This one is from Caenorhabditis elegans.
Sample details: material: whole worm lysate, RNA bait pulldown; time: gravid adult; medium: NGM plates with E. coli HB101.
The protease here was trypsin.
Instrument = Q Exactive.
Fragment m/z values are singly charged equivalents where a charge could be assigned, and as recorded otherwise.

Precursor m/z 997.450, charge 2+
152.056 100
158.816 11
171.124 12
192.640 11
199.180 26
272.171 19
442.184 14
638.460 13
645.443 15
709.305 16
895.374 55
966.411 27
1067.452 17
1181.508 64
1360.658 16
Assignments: 272.171 y2 | 709.305 y6 | 895.374 y8 | 966.411 y9 | 1067.452 y10 | 1181.508 y11 | 199.180 a2
Suggested sequence: LIDENDLNTAGEGGC[Carbamidomethyl]YPR [90%]
Backbone bonds with an ion: 6 of 17 | Protein: ATP-dependent RNA helicase glh-2 (glh-2, Q966L9) | Protein positions: 614-631 | Protein's organism: Caenorhabditis elegans | Precursor neutral mass: 1992.885 Da